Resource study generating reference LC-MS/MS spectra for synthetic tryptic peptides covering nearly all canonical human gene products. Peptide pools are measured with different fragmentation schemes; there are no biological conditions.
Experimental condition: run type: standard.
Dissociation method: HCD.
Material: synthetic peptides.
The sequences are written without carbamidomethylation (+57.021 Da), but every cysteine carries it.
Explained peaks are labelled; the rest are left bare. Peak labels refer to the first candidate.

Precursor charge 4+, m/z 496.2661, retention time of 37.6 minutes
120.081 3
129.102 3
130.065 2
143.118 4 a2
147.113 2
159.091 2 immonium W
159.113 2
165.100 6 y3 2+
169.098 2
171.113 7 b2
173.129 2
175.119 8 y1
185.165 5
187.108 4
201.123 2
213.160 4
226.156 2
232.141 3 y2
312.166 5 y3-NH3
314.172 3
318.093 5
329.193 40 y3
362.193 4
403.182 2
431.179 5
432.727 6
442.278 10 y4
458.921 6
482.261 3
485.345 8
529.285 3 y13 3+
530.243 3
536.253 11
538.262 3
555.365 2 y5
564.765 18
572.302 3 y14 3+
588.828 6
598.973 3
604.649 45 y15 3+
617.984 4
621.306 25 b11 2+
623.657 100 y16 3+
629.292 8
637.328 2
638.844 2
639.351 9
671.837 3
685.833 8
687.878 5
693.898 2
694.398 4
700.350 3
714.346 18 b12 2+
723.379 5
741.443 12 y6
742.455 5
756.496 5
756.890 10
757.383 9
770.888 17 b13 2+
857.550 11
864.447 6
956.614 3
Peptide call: LGPECLRRSGDWLLPGR - very strong, 99%
PTMs: only the fixed ones
Formula: C86H140N28O24S
Matched intensity: 58%
Backbone bonds with an ion: 10 of 16